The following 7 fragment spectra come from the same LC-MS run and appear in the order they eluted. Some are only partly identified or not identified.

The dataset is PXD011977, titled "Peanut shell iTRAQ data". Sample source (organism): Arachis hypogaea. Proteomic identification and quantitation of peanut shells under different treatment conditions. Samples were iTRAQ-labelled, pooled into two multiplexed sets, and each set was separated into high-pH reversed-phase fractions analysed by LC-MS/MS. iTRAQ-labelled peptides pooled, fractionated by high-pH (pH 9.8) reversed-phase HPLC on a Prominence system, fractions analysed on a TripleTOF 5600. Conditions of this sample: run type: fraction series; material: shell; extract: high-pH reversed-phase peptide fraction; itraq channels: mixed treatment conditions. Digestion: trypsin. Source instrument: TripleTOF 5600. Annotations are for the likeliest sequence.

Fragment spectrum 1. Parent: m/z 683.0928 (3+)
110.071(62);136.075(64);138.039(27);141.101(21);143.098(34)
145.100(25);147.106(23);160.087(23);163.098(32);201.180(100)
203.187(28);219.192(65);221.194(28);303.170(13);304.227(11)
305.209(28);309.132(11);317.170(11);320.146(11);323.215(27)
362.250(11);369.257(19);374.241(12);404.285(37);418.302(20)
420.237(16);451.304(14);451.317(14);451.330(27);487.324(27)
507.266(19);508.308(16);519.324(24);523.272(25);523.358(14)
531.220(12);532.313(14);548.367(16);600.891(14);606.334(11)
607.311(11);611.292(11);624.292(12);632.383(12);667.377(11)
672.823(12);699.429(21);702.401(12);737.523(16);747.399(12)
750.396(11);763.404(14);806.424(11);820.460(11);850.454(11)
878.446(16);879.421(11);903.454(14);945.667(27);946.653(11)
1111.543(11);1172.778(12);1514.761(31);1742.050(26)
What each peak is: 451.317 = y1 +K[iTRAQ8plex], 699.429 = y3 +FT, 737.523 = b1 +[iTRAQ8plex]-K[iTRAQ8plex], 369.257 = b1^2+, 487.324 = b3^2+ +VH, 600.891 = b5^2+ +VQ, 110.071 = immonium H
Proposed sequence: [iTRAQ8plex]-K[iTRAQ8plex]VHVQFFTK[iTRAQ8plex] at M+1 - 35%

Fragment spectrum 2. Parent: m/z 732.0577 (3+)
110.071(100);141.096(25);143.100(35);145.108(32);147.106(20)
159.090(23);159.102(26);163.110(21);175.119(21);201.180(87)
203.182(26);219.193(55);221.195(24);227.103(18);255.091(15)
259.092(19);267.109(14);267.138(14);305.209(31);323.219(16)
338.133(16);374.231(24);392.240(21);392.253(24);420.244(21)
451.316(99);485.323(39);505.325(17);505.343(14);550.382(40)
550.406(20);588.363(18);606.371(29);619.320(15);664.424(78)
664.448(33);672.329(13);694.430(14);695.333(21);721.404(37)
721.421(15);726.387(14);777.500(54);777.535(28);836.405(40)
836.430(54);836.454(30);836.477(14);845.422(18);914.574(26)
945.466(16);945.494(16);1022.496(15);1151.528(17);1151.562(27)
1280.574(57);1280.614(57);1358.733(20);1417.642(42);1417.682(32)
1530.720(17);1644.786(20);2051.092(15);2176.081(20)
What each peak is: 451.316 = y1 +K[iTRAQ8plex], 550.382 = y2 +V, 664.424 = y3 +N, 777.500 = y4 +L, 914.574 = y5 +H, 1358.733 = y8 +WEE, 845.422 = y11^2+ +TN[Deamidated]D, 392.240 = b1 +[iTRAQ8plex]-S, 505.325 = b2 +L, 606.371 = b3 +T, 721.404 = b4 +N[Deamidated], 836.430 = b5 +D, 1022.496 = b6 +W, 1151.562 = b7 +E, 1280.614 = b8 +E, 1417.642 = b9 +H, 1530.720 = b10 +L, 1644.786 = b11 +N, 836.405 = y11-H2O^2+, 588.363 = b3-H2O, 726.387 = p-NH3^3+, 259.092 = int EE, 267.109 = int EH, 110.071 = immonium H, 159.090 = immonium W, 305.209 = tag ion
Proposed sequence: [iTRAQ8plex]-SLTN[Deamidated]DWEEHLNVK[iTRAQ8plex] - 99%
Elemental formula: C83[13C]14H152N24[15N]2O31; Explained intensity: 49%; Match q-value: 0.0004

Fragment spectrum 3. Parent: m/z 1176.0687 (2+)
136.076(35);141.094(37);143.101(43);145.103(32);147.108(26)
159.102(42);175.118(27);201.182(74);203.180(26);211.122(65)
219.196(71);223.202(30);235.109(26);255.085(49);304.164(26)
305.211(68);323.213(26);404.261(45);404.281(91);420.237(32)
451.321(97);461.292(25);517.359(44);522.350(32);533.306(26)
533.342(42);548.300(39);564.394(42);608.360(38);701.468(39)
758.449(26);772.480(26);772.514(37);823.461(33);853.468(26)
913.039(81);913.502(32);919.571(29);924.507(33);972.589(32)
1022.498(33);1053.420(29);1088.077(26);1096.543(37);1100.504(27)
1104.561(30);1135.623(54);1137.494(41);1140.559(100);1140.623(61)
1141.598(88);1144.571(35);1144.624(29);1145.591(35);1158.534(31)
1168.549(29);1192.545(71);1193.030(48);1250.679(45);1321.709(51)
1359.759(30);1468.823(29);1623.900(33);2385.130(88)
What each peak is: 451.321 = y1 +K[iTRAQ8plex], 564.394 = y2 +L, 701.468 = y3 +H, 772.514 = y4 +A, 972.589 = y6 +AE, 1135.623 = y7 +Y, 1250.679 = y8 +D, 1321.709 = y9 +A, 235.109 = b2 +YA, 136.076 = immonium Y
Proposed sequence: YAADEDAFFADYAEAHLK[iTRAQ8plex] - 90%
Elemental formula: C101[13C]7H151N24[15N]O34; Explained intensity: 17%; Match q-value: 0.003

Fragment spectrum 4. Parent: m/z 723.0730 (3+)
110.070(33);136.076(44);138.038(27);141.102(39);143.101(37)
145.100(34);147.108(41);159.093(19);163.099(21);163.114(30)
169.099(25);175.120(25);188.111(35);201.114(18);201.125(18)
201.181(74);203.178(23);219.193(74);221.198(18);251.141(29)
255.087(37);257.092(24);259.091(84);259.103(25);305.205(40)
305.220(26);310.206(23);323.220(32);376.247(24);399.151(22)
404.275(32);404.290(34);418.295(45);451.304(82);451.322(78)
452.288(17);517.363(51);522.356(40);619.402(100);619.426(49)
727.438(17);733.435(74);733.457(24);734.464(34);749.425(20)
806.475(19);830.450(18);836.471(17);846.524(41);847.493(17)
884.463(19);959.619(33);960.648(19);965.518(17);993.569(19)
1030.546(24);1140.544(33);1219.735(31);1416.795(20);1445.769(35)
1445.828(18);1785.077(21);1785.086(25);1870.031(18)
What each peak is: 451.322 = y1 +K[iTRAQ8plex], 522.356 = y2 +A, 619.402 = y3 +P, 310.206 = y3^2+, 404.275 = b1 +[iTRAQ8plex]-V, 517.363 = b2 +L, 733.435 = b4 +TD, 846.524 = b5 +I, 959.619 = b6 +I
Proposed sequence: [iTRAQ8plex]-VLTDIIQDDTEPAK[iTRAQ8plex] at M+1 - 90% / [iTRAQ8plex]-VLTDIIQ[Deamidated]DDTEPAK[iTRAQ8plex] - 5%
A deamidated peptide is hard to tell from a heavier isotope of the unmodified one.
Elemental formula: C81[13C]14H160N22[15N]2O32; Explained intensity: 22%; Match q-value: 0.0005; Protein's organism: Arachis hypogaea

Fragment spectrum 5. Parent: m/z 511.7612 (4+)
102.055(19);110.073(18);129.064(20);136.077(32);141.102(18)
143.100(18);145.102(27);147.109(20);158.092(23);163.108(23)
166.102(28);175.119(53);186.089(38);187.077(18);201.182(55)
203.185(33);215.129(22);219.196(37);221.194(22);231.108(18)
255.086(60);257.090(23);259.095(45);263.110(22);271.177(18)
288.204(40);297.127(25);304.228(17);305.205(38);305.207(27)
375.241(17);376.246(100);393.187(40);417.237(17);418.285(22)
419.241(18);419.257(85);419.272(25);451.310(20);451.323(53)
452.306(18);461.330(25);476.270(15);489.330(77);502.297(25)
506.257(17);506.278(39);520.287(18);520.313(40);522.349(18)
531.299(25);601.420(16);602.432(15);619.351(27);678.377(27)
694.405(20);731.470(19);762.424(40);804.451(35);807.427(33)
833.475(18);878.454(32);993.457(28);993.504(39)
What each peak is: 175.119 = y1 +R, 288.204 = y2 +I, 878.454 = y7, 993.457 = y8 +N[Deamidated], 419.257 = b1 +[iTRAQ8plex]-N, 520.313 = b2 +T, 762.424 = b4 +LE, 833.475 = b5 +A, 158.092 = y1-NH3, 271.177 = y2-NH3, 502.297 = b2-H2O, 102.055 = immonium E
Proposed sequence: [iTRAQ8plex]-NTLEAAFN[Deamidated]AEFNEIR - 85%
Elemental formula: C83[13C]7H138N23[15N]O30; Explained intensity: 22%

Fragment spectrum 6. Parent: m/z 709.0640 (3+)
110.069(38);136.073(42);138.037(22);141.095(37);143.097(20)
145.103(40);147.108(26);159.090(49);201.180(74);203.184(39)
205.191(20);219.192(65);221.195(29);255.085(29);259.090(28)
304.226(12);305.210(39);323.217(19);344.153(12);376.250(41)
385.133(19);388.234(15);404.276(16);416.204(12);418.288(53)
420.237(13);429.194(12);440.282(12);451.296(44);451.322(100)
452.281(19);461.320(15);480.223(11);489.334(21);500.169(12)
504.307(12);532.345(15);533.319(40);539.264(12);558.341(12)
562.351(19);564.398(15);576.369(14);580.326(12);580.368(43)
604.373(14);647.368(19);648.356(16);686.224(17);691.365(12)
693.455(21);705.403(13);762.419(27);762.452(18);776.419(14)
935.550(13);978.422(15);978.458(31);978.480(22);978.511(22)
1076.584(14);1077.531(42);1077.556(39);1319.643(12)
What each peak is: 451.322 = y1 +K[iTRAQ8plex], 580.368 = y2 +E, 693.455 = y3 +L, 533.319 = b2 +[iTRAQ8plex]-LN[Deamidated], 648.356 = b3 +N[Deamidated], 776.419 = b4 +Q, 978.458 = b6 +SD, 1077.531 = b7 +V, 1319.643 = b9 +LE, 562.351 = y2-H2O
Proposed sequence: [iTRAQ8plex]-LN[Deamidated]N[Deamidated]QSDVLELLEK[iTRAQ8plex] - 65% / [iTRAQ8plex]-LN[Deamidated]NQ[Deamidated]SDVLELLEK[iTRAQ8plex] - 25% / [iTRAQ8plex]-LNN[Deamidated]Q[Deamidated]SDVLELLEK[iTRAQ8plex] - 10%
Too few site-determining ions to place the modification firmly.
Protein's organism: Arachis hypogaea

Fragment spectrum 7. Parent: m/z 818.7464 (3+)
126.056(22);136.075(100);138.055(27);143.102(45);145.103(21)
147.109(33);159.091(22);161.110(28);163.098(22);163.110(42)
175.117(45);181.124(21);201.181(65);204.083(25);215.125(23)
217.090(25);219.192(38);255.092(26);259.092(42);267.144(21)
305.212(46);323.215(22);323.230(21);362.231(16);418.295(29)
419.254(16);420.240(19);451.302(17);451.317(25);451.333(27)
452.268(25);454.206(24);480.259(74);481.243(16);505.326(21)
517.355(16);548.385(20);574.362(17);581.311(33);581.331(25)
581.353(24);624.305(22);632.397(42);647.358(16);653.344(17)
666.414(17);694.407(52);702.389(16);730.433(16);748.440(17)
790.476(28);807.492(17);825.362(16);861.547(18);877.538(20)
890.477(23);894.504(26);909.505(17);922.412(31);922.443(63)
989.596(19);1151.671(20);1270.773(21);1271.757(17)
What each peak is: 175.117 = y1 +R, 480.259 = y4 +GFT, 825.362 = y7 +TEN[Deamidated], 922.412 = y8 +P, 581.331 = b2 +[iTRAQ8plex]-FE, 694.407 = b3 +I, 807.492 = b4 +L, 1151.671 = b8, 989.596 = b6-H2O, 666.414 = a3, 136.075 = immonium Y, 305.212 = tag ion
Proposed sequence: [iTRAQ8plex]-FEILSLSGSYMPTEN[Deamidated]GFTR - 65%